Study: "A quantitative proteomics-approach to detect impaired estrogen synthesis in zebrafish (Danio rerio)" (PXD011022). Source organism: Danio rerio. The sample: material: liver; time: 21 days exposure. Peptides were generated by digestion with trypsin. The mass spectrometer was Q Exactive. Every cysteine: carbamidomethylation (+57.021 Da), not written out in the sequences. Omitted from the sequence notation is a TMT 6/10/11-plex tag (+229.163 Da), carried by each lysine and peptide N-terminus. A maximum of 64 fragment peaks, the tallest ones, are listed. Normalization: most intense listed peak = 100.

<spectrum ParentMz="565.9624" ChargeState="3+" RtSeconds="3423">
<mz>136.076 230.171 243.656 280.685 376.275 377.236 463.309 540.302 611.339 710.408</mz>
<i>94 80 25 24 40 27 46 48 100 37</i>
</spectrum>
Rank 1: FYAVNMDYSK
Chance of being right: 99%
Mods: only the fixed ones
Formula: C73[13C]8H120N14[15N]2O21S
Calculated monoisotopic mass: 1694.8744 Da
Explained intensity: 91%
Bond coverage: 6 of 9
Source protein: Cytochrome c oxidase subunit NDUFA4 (ndufa4a, Q7ZTT8)
Residues: 65-74
Protein's organism: Danio rerio
Order taken from the database: N5-Y8
Interpreted peaks:
| m/z | ion |
|---|---|
| 136.076 | Y immonium |
| 230.171 | cleaved tag |
| 376.275 | y1 |
| 377.236 | b1 |
| 463.309 | y2 |
| 540.302 | b2 |
| 611.339 | b3 |
| 710.408 | b4 |